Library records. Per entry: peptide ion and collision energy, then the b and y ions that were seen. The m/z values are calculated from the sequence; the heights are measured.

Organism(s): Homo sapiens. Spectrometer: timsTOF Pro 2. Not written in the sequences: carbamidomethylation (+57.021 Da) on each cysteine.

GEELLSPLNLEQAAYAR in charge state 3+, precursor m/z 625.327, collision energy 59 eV
175.119	156	y(1)
187.071	762	b(2)
246.156	298	y(2)
316.114	352	b(3)
409.219	725	y(3)
429.198	135	b(4)
480.257	955	y(4)
542.282	196	b(5)
551.294	999	y(5)
623.333	247	y(11)++
629.314	149	b(6)
679.352	874	y(6)
726.367	41	b(7)
808.395	833	y(7)
839.451	180	b(8)
921.479	535	y(8)
1035.522	400	y(9)
1148.606	193	y(10)
1245.659	149	y(11)
1332.691	169	y(12)
1394.716	146	b(13)
1445.775	224	y(13)
1558.859	30	y(14)

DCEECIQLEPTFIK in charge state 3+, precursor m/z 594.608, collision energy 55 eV
260.197	222	y(2)
276.065	445	b(2)
303.186	229	y(5)++
405.107	629	b(3)
407.265	298	y(3)
424.250	88	y(7)++
508.313	106	y(4)
534.150	999	b(4)
605.366	805	y(5)
694.181	379	b(5)
734.408	451	y(6)
807.265	169	b(6)
847.492	332	y(7)
935.323	44	b(7)
975.551	213	y(8)
1088.635	103	y(9)
1248.666	138	y(10)

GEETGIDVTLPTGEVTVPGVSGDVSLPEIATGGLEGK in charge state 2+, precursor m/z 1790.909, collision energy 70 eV
316.114	373	b(3)
446.261	835	y(4)
587.267	999	b(6)
702.294	656	b(7)
732.389	283	y(8)
845.473	865	y(9)
902.410	760	b(9)
1015.494	313	b(10)
1071.568	745	y(11)
1270.616	567	b(13)
1542.801	686	y(16)
1882.976	418	y(20)

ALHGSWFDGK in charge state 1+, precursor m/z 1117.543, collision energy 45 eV
147.113	999	y(1)
185.128	570	b(2)
652.309	290	y(5)
652.320	439	b(6)
739.341	187	y(6)
796.362	710	y(7)
799.389	243	b(7)
914.416	420	b(8)
933.421	93	y(8)

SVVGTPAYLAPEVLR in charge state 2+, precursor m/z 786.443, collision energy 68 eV
288.203	424	y(2)
387.271	651	y(3)
444.245	325	b(5)
516.314	151	y(4)
541.298	68	b(6)
613.367	628	y(5)
684.404	620	y(6)
797.488	348	y(7)
960.551	568	y(8)
1031.588	288	y(9)
1128.641	999	y(10)
1229.689	250	y(11)
1286.710	363	y(12)

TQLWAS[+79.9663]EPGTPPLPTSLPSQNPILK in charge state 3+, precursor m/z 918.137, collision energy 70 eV
230.114	564	b(2)
260.197	323	y(2)
343.198	678	b(3)
373.281	160	y(3)
448.764	266	y(8)++
470.334	999	y(4)
505.306	140	y(9)++
529.277	305	b(4)
584.377	160	y(5)
600.314	246	b(5)
647.872	166	y(12)++
704.414	89	y(13)++
712.435	183	y(6)
752.940	175	y(14)++
799.467	187	y(7)
801.467	804	y(15)++
880.501	49	y(17)++
896.355	20	b(7)
896.520	847	y(8)
929.028	140	y(18)++
993.408	55	b(8)
993.549	110	y(19)++
1009.604	292	y(9)
1077.048	104	y(20)++
1096.636	128	y(10)
1151.477	100	b(10)
1197.684	274	y(11)
1248.530	91	b(11)
1294.737	503	y(12)
1345.582	20	b(12)
1407.821	81	y(13)
1458.667	104	b(13)
1504.873	91	y(14)
1601.926	201	y(15)

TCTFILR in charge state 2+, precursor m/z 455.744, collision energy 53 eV
175.119	337	y(1)
262.086	469	b(2)
288.203	644	y(2)
401.287	993	y(3)
548.355	999	y(4)
649.403	650	y(5)
809.434	293	y(6)

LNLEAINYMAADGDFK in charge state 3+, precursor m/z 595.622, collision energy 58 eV
228.134	640	b(2)
294.181	714	y(2)
341.218	195	b(3)
409.208	310	y(3)
466.230	341	y(4)
470.261	203	b(4)
541.298	271	b(5)
566.242	141	y(10)++
581.257	234	y(5)
652.294	282	y(6)
654.382	195	b(6)
723.331	999	y(7)
768.425	175	b(7)
854.371	415	y(8)
931.488	141	b(8)
1017.435	59	y(9)
1131.478	73	y(10)
1244.562	65	y(11)
1315.599	73	y(12)

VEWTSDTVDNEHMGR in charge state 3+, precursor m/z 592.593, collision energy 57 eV
229.118	230	b(2)
363.181	267	y(3)
415.198	497	b(3)
479.214	299	y(8)++
500.240	999	y(4)
629.282	433	y(5)
743.325	289	y(6)
858.352	609	y(7)
957.421	460	y(8)
1058.468	182	y(9)
1173.495	150	y(10)
1260.527	118	y(11)
1361.575	48	y(12)

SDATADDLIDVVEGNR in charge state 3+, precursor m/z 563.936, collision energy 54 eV
203.066	292	b(2)
274.103	351	b(3)
289.162	416	y(2)
346.183	999	y(3)
375.151	875	b(4)
446.188	389	b(5)
475.226	540	y(4)
561.215	394	b(6)
574.294	880	y(5)
673.363	826	y(6)
676.242	254	b(7)
788.390	923	y(7)
901.474	324	y(8)
1014.558	232	y(9)
1129.585	151	y(10)
1244.612	292	y(11)

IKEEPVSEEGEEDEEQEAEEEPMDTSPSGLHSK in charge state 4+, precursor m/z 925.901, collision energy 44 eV
147.113	662	y(1)
371.204	842	y(3)
371.229	595	b(3)
484.288	752	y(4)
500.271	270	b(4)
541.309	730	y(5)
549.769	999	b(10)++
580.274	954	y(11)++
597.324	258	b(5)
628.341	752	y(6)
696.393	640	b(6)
725.394	842	y(7)
736.325	819	b(13)++
783.425	920	b(7)
812.426	270	y(8)
912.467	471	b(8)
913.474	808	y(9)
1028.501	494	y(10)
1041.510	584	b(9)
1098.531	539	b(10)
1115.476	685	y(20)++
1159.541	326	y(11)
1227.574	123	b(11)
1256.594	640	y(12)
1356.617	528	b(12)
1471.643	337	b(13)
1514.679	528	y(14)
1643.722	528	y(15)
1714.759	281	y(16)
1729.729	101	b(15)
1843.801	225	y(17)

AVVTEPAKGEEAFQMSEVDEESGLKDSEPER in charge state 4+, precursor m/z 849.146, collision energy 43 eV
171.113	774	b(2)
175.119	666	y(1)
270.181	715	b(3)
304.162	333	y(2)
401.214	744	y(3)
617.289	558	y(5)
732.316	519	y(6)
860.411	558	y(7)
973.495	284	y(8)
1111.563	372	b(11)
1117.548	999	y(10)
1246.591	529	y(11)
1490.661	401	y(13)
1589.729	401	y(14)